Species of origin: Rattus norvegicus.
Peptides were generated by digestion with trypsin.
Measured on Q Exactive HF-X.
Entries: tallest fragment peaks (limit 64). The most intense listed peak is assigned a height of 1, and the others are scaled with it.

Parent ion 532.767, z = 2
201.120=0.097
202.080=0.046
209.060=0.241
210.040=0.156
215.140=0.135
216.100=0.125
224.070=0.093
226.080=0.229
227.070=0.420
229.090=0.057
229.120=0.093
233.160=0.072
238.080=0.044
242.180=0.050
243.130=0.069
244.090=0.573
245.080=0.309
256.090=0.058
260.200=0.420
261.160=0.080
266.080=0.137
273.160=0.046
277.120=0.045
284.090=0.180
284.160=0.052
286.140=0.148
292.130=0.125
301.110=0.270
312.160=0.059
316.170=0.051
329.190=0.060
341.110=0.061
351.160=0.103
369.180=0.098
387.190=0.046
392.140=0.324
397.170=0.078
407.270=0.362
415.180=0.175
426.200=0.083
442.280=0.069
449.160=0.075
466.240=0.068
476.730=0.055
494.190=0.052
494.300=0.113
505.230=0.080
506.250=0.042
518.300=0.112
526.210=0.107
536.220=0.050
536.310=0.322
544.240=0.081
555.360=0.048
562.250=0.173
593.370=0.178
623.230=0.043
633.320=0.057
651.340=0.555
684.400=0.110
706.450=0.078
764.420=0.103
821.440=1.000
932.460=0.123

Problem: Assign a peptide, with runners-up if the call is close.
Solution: DQGLDEFLK (confidence 99%)

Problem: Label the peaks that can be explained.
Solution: 260.200 -> y2, 407.270 -> y3, 536.310 -> y4, 651.340 -> y5, 764.420 -> y6, 821.440 -> y7, 244.090 -> b2, 301.110 -> b3, 518.300 -> y4-H2O, 633.320 -> y5-H2O, 932.460 -> y8-NH3, 466.240 -> y8-H2O++, 226.080 -> b2-H2O, 227.070 -> b2-NH3, 284.090 -> b3-NH3, 397.170 -> b4-NH3, 216.100 -> a2, 229.120 -> int. LD, 261.160 -> int. FL, 277.120 -> int. EF, 286.140 -> int. GLD, 415.180 -> int. GLDE, 505.230 -> int. LDEF

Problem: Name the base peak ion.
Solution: What appears at m/z 821.440 is y7, namely the last 7 residues (GLDEFLK), charge 1+.

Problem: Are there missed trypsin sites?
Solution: Zero missed sites.

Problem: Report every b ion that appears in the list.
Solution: b2 and b3.